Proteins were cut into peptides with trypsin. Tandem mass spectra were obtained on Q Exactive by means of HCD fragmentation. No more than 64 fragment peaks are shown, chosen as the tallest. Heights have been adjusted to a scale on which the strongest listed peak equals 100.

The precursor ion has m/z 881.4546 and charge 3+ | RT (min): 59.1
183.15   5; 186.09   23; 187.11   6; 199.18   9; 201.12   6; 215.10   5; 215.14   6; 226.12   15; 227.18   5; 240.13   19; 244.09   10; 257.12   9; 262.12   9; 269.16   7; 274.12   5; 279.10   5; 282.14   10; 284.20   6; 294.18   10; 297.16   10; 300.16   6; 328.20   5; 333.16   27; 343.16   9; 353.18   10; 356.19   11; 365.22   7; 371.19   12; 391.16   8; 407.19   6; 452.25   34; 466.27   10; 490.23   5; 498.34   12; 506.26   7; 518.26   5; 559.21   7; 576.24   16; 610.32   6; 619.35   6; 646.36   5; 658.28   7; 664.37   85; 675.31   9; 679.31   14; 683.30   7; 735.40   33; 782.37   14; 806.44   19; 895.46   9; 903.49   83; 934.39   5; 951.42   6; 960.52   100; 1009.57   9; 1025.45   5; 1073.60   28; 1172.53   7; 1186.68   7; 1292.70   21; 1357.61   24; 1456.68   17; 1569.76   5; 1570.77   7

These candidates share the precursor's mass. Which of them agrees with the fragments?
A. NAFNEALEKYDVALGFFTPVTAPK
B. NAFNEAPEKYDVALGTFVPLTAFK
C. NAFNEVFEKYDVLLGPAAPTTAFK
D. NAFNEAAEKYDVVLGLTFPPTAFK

C, NAFNEVFEKYDVLLGPAAPTTAFK. Tally of matched b and y ions: 3 for A, 6 for B, 20 for C and 6 for D.

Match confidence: secure
Peak annotations:
b2	186.09
internal DV-CO	187.11
internal LL-CO	199.18
internal DV	215.10
internal GPA	226.12
internal LL	227.18
internal PAA	240.13
internal NE	244.09
internal FN	262.12
internal YD	279.10
internal PTT-H2O	282.14
internal LLG	284.20
y2	294.18
internal GPAA	297.16
internal PTT	300.16
b3	333.16
internal NEV	343.16
y3	365.22
internal APTT	371.19
internal FNE	391.16
internal KYD	407.19
y9++	452.25
y4	466.27
internal FNEV	490.23
internal KYDV	506.26
internal PTTAF	518.26
b5-NH3	559.21
b5	576.24
y6-H2O	646.36
b6-NH3	658.28
y6	664.37
b6	675.31
b11++	679.31
y7	735.40
y8	806.44
y9	903.49
b8-NH3	934.39
b8	951.42
y10	960.52
y11	1073.60
y12	1186.68
b11	1357.61
b12	1456.68
b13	1569.76
b13 isotope	1570.77